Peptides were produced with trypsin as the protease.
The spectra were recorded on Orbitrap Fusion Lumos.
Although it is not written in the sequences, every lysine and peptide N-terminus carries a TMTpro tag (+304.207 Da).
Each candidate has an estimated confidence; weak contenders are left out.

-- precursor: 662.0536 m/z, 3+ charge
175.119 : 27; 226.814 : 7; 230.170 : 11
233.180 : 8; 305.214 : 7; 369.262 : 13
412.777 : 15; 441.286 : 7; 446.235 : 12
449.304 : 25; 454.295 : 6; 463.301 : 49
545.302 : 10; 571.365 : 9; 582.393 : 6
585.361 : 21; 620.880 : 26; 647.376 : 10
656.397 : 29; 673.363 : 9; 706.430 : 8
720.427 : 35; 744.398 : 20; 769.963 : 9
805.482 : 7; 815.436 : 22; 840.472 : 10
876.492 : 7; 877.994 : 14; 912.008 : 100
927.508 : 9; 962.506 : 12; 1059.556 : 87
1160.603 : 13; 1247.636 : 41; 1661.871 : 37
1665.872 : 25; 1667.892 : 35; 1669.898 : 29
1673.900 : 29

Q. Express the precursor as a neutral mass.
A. Computed: 1983.139 Da. Method: (m/z − 1.00728) × 3.

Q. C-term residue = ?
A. Residue: arginine (R).

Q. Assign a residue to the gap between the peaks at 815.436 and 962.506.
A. Taking the difference yields 147.070, in agreement with phenylalanine (F), residue mass 147.068.

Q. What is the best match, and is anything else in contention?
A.
* KSTPFAAQVAAER | 99%

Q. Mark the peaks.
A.
- 175.119: y1
- 446.235: y4
- 545.302: y5
- 673.363: y6
- 744.398: y7
- 815.436: y8
- 962.506: y9
- 1059.556: y10
- 1160.603: y11
- 1247.636: y12
- 369.262: b1^2
- 412.777: b2^2
- 463.301: b3^2
- 585.361: b5^2
- 620.880: b6^2
- 656.397: b7^2
- 720.427: b8^2
- 769.963: b9^2
- 805.482: b10^2
- 454.295: b3-18^2
- 305.214: tag ion

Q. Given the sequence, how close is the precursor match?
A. The calculated m/z equals 662.0539; accordingly, the error equals -0.4 ppm.

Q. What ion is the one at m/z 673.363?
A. Peak m/z 673.363 -> y6: the last 6 residues (QVAAER), charge 1+.

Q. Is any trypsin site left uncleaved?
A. The sequence shows 1: after K1.

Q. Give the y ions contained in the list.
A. y1, y4, y5, y6, y7, y8, y9, y10, y11 and y12.